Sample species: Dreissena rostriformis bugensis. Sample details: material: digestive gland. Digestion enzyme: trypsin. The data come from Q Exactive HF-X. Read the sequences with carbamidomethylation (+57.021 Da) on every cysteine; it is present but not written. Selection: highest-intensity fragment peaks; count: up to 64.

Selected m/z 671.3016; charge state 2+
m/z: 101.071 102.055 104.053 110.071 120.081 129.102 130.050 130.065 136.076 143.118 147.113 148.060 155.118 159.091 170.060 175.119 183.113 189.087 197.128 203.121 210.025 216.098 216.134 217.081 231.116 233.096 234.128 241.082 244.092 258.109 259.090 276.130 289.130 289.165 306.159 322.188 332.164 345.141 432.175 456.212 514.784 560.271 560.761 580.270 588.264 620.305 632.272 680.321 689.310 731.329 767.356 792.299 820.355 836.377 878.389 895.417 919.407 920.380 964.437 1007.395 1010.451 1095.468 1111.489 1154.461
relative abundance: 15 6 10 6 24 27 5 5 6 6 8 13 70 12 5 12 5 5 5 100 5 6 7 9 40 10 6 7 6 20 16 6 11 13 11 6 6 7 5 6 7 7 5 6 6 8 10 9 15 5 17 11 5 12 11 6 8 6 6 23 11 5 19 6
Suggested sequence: VMTDQSKEFQE
Match confidence: near certain
Also possible: nothing close
Modifications: none
Molecular formula: C56H88N14O22S
Theoretical neutral mass: 1340.5918 Da
Bonds covered: 7 of 10
Cleavage: one end was not made by the enzyme
Order not fixed by the main ion series: V1-M2, K7-E8, F9-Q10
Assigned peaks:
148.060,y1 +E
680.321,y5
767.356,y6 +S
895.417,y7 +Q
1010.451,y8 +D
1111.489,y9 +T
231.116,b2 +VM
332.164,b3 +T
919.407,b8
130.050,y1-H2O
258.109,y2-H2O
259.090,y2-NH3
878.389,y7-NH3
203.121,a2
189.087,internal TD-CO
216.098,internal QS
216.134,internal SK
217.081,internal TD
233.096,internal MT
244.092,internal DQ
345.141,internal TDQ
432.175,internal TDQS
101.071,Imm-Q
102.055,Imm-E
104.053,Imm-M
120.081,Imm-F